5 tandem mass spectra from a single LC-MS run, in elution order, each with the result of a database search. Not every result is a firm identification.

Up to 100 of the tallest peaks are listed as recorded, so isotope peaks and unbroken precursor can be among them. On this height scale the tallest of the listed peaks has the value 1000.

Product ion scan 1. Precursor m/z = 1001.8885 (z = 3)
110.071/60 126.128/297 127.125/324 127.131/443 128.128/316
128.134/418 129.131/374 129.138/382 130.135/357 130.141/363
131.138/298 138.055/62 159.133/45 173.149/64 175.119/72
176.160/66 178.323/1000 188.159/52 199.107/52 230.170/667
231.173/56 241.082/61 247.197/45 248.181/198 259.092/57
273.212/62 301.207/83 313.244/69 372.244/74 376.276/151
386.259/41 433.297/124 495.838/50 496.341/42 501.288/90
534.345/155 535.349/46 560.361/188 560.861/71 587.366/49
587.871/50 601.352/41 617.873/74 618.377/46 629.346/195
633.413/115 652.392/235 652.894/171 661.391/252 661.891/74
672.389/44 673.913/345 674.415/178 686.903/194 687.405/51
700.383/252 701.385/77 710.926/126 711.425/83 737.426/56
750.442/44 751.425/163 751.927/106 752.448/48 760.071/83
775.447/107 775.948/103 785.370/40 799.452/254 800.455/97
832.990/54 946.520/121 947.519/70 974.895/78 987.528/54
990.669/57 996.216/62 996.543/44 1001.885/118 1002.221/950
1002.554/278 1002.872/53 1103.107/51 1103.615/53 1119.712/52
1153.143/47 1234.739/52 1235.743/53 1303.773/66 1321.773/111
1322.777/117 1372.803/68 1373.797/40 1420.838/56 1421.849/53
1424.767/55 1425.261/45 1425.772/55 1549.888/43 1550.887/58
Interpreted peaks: 126.128 (reporter ion), 127.125 (reporter ion), 127.131 (reporter ion), 128.128 (reporter ion), 128.134 (reporter ion), 129.131 (reporter ion), 129.138 (reporter ion), 130.135 (reporter ion), 130.141 (reporter ion), 131.138 (reporter ion), 230.170 (cleaved tag), 231.173 (cleaved tag 13C), 273.212 (a1), 301.207 (b1), 372.244 (b2), 376.276 (y1), 433.297 (y2), 495.838 (y5++), 496.341 (y5++ 13C), 501.288 (b3), 534.345 (y3), 535.349 (y3 13C), 560.361 (y6++), 560.861 (y6++ 13C), 601.352 (a4), 617.873 (y7++), 618.377 (y7++ 13C), 629.346 (b4), 633.413 (y4), 652.392 (b8++), 652.894 (b8++ 13C), 661.391 (y8++), 661.891 (y8++ 13C), 672.389 (a5), 700.383 (b5), 701.385 (b5 13C), 710.926 (y9++), 711.425 (y9++ 13C), 775.447 (y10++), 775.948 (y10++ 13C), 799.452 (b6), 800.455 (b6 13C), 946.520 (b7), 947.519 (b7 13C), 990.669 (y5), 1119.712 (y6), 1234.739 (y7), 1235.743 (y7 13C), 1303.773 (b8), 1321.773 (y8), 1322.777 (y8 13C), 1420.838 (y9), 1421.849 (y9 13C), 1549.888 (y10), 1550.887 (y10 13C)
Best match: (+229.16)-AAEQAVFK(+229.16)C(+45.99)EVSDEK(+229.16)VTGK(+229.16) with an M+2 precursor
Reliability: 99%
Molecular formula: C120[13C]16H225N27[15N]4O39S2; Protein: Myosin-binding protein C, fast-type (Mybpc2, Q5XKE0); Residues: 447-465; Protein's organism: Mus musculus

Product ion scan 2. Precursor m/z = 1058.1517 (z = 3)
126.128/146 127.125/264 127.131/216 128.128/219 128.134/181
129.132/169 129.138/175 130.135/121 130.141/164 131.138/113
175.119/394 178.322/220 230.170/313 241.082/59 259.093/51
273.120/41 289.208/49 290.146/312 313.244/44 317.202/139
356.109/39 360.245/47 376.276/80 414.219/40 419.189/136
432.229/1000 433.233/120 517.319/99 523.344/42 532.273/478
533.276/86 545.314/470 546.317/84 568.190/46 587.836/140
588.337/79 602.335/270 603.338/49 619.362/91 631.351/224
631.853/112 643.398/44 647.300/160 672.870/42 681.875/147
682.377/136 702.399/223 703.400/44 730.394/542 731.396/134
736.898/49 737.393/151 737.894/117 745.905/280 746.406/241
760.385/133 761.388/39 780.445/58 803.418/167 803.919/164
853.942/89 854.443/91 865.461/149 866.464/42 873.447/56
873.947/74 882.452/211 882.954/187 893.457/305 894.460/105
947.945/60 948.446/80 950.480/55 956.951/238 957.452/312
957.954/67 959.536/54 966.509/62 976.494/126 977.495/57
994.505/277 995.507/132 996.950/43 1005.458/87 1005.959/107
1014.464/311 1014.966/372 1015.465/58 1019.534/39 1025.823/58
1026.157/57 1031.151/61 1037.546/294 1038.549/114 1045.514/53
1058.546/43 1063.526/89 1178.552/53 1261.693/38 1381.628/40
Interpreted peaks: 126.128 (reporter ion), 127.125 (reporter ion), 127.131 (reporter ion), 128.128 (reporter ion), 128.134 (reporter ion), 129.132 (reporter ion), 129.138 (reporter ion), 130.135 (reporter ion), 130.141 (reporter ion), 131.138 (reporter ion), 175.119 (y1), 230.170 (cleaved tag), 273.120 (y2-NH3), 289.208 (a1), 290.146 (y2), 317.202 (b1), 414.219 (b2-H2O), 419.189 (y3), 432.229 (b2), 433.233 (b2 13C), 517.319 (a3), 532.273 (y4), 533.276 (y4 13C), 545.314 (b3), 546.317 (b3 13C), 587.836 (y8++), 588.337 (y8++ 13C), 602.335 (b4), 603.338 (b4 13C), 631.351 (y9++), 631.853 (y9++ 13C), 643.398 (GK(+229.16)LD internal), 647.300 (y5), 672.870 (y10-H2O++), 681.875 (y10++), 682.377 (y10++ 13C), 702.399 (a5), 703.400 (a5 13C), 730.394 (b5), 731.396 (b5 13C), 736.898 (y11-H2O++), 737.393 (y11-NH3++), 737.894 (y11-NH3++ 13C), 745.905 (y11++), 746.406 (y11++ 13C), 760.385 (y6), 761.388 (y6 13C), 803.418 (y12++), 803.919 (y12++ 13C), 853.942 (y13++), 854.443 (y13++ 13C), 865.461 (a6), 866.464 (a6 13C), 873.447 (y14-H2O++), 873.947 (y14-NH3++), 882.452 (y14++), 882.954 (y14++ 13C), 893.457 (b6), 894.460 (b6 13C), 947.945 (y15-H2O++), 948.446 (y15-NH3++), 956.951 (y15++), 957.452 (y15++ 13C), 957.954 (y15++ 13C2), 966.509 (a7), 976.494 (b7-H2O), 977.495 (b7-H2O 13C), 994.505 (b7), 995.507 (b7 13C), 1005.458 (y16-H2O++), 1005.959 (y16-H2O++ 13C), 1014.464 (y16++), 1014.966 (y16++ 13C), 1015.465 (y16++ 13C2), 1261.693 (y9)
Best match: (+229.16)-SDIGQYTC(+45.99)DC(+45.99)GTDQTSGK(+229.16)LDIEDR with an M+2 precursor
Reliability: 99%
Molecular formula: C122[13C]8H210N32[15N]2O49S4; Protein: Titin (Ttn, A2ASS6); Residues: 13871-13894; Protein's organism: Mus musculus

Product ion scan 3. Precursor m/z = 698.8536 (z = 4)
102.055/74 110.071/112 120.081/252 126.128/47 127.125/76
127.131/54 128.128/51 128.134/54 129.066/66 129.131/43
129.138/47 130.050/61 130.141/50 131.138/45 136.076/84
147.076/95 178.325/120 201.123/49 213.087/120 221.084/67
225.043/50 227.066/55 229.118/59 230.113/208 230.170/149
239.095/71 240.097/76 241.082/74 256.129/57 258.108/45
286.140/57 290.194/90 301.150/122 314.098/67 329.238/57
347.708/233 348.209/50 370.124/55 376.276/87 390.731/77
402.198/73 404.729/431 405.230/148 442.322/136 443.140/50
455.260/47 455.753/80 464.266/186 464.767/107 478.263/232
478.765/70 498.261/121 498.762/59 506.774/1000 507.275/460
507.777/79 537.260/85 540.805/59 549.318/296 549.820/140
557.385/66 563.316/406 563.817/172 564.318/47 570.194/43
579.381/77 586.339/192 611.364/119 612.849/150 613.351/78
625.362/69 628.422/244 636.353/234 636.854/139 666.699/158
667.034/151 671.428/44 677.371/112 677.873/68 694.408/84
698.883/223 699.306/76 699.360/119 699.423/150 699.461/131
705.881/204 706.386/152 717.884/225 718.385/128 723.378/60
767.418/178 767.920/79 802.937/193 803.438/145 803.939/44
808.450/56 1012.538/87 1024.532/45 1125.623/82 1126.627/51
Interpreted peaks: 102.055 (immonium E), 110.071 (immonium H), 120.081 (immonium F), 126.128 (reporter ion), 127.125 (reporter ion), 127.131 (reporter ion), 128.128 (reporter ion), 128.134 (reporter ion), 129.066 (y1-H2O), 129.131 (reporter ion), 129.138 (reporter ion), 130.141 (reporter ion), 131.138 (reporter ion), 147.076 (y1), 201.123 (TV internal), 229.118 (VE internal), 230.113 (y2-H3PO4), 230.170 (cleaved tag), 286.140 (VEG internal), 290.194 (b3++), 301.150 (y3-H3PO4), 329.238 (b1), 347.708 (b4++), 348.209 (b4++ 13C), 402.198 (y4-H3PO4), 404.729 (b5++), 405.230 (b5++ 13C), 442.322 (b2), 478.263 (b6++), 478.765 (b6++ 13C), 498.261 (b7-NH3++), 498.762 (b7-NH3++ 13C), 506.774 (b7++), 507.275 (b7++ 13C), 507.777 (b7++ 13C2), 563.316 (b8++), 563.817 (b8++ 13C), 564.318 (b8++ 13C2), 579.381 (b3), 612.849 (b9++), 613.351 (b9++ 13C), 677.371 (b10++), 677.873 (b10++ 13C), 694.408 (b4), 705.881 (b11++), 706.386 (b11++ 13C), 723.378 (y7-H3PO4), 808.450 (b5), 1012.538 (b7), 1024.532 (y10-H3PO4), 1125.623 (b8), 1126.627 (b8 13C)
Best match: (+229.16)-VIHDNFGIVEGLM(+15.99)TTVHAITAT(+79.97)Q
Reliability: 95%
Molecular formula: C117[13C]4H196N30[15N]O40PS; Termini: one end was not made by the enzyme

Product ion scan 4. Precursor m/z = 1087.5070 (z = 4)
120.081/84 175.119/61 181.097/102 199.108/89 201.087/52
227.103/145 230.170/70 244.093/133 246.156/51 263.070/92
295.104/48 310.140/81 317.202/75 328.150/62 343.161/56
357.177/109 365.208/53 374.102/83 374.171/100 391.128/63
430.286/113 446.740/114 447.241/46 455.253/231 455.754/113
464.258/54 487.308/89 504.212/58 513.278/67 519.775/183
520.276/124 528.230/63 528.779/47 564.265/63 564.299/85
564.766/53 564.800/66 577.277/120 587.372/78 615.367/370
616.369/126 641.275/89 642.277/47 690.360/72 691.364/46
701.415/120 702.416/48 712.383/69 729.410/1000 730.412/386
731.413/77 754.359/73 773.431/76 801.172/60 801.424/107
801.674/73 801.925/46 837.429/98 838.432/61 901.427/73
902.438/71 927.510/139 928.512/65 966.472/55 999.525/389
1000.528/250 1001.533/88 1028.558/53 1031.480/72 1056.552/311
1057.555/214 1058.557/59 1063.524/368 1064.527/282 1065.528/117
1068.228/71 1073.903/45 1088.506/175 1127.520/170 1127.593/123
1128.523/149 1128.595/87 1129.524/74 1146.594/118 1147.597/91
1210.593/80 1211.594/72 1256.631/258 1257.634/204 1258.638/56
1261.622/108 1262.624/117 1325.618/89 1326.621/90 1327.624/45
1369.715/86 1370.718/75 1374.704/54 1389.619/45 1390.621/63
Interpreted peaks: 120.081 (immonium F), 175.119 (y1), 230.170 (cleaved tag), 244.093 (ADG internal), 246.156 (y2), 310.140 (PTE-H2O internal), 317.202 (b1), 328.150 (PTE internal), 343.161 (NEV internal), 357.177 (LQD internal), 374.171 (FPE internal), 391.128 (QDM(+15.99) internal), 430.286 (b2), 487.308 (b3), 504.212 (LQDM(+15.99) internal), 528.230 (PTEAE internal), 564.265 (y9++), 564.766 (y9++ 13C), 587.372 (a4), 615.367 (b4), 616.369 (b4 13C), 641.275 (y5), 642.277 (y5 13C), 701.415 (a5), 702.416 (a5 13C), 712.383 (b5-NH3), 729.410 (b5), 730.412 (b5 13C), 731.413 (b5 13C2), 754.359 (y6), 901.427 (y7), 927.510 (b7), 928.512 (b7 13C), 1028.558 (a8), 1056.552 (b8), 1057.555 (b8 13C), 1058.557 (b8 13C2), 1127.520 (y9), 1127.593 (b9), 1128.523 (y9 13C), 1128.595 (b9 13C), 1129.524 (y9 13C2), 1256.631 (b10), 1257.634 (b10 13C), 1258.638 (b10 13C2), 1369.715 (b11), 1370.718 (b11 13C), 1389.619 (y11), 1390.621 (y11 13C)
Best match: (+229.16)-SLGQNPTEAELQDM(+15.99)INEVDADGNGTIDFPEFLTMM(+31.99)AR
Reliability: 50%
Alternatives: (+229.16)-SLGQNPTEAELQDM(+15.99)INEVDADGNGTIDFPEFLTM(+31.99)MAR, 40%

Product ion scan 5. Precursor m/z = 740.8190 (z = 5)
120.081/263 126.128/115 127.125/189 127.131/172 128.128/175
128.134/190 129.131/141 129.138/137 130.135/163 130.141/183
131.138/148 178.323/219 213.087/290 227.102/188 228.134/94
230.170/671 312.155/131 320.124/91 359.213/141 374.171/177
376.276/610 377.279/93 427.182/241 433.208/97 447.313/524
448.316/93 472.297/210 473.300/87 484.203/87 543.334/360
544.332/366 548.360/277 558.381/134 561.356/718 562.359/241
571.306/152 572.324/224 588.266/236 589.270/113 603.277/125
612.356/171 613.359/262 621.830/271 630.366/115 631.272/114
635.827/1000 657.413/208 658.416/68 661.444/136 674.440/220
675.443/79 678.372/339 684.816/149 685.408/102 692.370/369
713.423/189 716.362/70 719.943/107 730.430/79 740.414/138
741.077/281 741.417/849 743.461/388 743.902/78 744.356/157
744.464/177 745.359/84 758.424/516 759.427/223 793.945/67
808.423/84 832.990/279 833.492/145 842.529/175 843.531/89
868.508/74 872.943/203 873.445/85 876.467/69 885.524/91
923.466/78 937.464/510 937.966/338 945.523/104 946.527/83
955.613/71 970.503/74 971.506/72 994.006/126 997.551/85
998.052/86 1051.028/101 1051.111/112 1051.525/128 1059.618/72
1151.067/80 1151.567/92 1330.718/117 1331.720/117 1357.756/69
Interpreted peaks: nothing assigned
Best match: not identified

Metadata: The sample was obtained from Mus musculus. The study asks how the natural compound Corylin delays aging in mice, using proteome, phosphoproteome and lysine acetylome profiling of quadriceps, kidney and liver from male and female mice. Young, aged, and aged Corylin-treated mice are compared, with samples multiplexed by TMT 10-plex labeling alongside a pooled reference channel. These runs are the phosphoproteome part. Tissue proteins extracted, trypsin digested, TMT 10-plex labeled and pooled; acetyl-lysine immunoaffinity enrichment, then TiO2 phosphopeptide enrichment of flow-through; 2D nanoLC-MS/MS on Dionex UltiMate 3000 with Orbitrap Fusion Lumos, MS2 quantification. Protease used: trypsin. Which instrument? Orbitrap Fusion Lumos.